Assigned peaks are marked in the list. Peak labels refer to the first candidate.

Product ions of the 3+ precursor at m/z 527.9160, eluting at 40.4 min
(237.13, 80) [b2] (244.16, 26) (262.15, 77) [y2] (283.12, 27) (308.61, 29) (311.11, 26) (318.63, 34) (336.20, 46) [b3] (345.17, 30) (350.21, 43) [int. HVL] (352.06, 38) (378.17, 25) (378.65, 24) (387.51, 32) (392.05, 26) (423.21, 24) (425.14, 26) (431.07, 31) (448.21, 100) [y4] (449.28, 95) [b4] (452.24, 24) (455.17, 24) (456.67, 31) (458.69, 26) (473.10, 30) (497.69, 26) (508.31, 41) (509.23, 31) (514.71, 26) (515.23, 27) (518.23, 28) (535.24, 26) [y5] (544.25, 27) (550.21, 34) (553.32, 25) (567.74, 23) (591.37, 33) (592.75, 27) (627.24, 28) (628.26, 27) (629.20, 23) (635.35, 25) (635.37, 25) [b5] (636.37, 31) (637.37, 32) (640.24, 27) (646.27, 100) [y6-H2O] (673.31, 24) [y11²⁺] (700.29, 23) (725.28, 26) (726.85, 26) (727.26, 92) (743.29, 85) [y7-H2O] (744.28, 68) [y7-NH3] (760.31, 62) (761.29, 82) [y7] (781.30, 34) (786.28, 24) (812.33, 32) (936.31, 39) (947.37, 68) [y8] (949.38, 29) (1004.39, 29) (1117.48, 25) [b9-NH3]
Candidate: VHVLWWN[Ammonia-loss]ESADSR, probability 75%
Measured neutral mass: 1580.726 Da

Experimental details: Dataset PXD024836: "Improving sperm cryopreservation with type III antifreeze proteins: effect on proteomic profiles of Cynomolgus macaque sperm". Sample details: organism: Macaca fascicularis; material: sperm. Proteolytic enzyme: trypsin. For these measurements the instrument was timsTOF Pro.